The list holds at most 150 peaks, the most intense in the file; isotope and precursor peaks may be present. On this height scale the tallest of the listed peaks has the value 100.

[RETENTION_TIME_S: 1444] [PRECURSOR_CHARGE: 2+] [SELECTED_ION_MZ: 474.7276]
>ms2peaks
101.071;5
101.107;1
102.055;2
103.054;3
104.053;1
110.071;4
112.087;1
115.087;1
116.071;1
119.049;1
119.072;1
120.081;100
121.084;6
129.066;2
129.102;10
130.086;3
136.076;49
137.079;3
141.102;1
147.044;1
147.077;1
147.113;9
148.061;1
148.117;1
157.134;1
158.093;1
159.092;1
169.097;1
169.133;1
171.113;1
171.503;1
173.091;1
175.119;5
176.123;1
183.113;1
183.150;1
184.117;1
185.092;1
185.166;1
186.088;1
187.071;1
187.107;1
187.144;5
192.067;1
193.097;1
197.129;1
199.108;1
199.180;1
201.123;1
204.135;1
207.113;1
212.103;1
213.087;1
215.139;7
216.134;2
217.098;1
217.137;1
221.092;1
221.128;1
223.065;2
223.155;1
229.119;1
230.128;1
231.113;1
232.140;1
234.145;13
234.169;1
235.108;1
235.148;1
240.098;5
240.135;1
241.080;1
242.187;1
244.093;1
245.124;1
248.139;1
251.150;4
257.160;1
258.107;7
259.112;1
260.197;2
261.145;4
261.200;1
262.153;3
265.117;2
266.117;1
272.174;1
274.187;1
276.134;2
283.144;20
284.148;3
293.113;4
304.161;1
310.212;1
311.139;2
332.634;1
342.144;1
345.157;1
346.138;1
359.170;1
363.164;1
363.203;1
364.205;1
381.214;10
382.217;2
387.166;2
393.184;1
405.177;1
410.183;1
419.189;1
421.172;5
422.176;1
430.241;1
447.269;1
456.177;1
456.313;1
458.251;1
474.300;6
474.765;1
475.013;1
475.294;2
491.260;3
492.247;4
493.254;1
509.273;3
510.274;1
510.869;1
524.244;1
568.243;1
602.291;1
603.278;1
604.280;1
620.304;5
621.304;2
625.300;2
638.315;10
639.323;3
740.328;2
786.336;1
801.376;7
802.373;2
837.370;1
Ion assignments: nothing assigned
ID: none found
Neutral mass: 947.441 Da

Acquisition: Proteins were digested with trypsin. The mass spectrometer used was Q Exactive Plus, with HCD as the fragmentation method.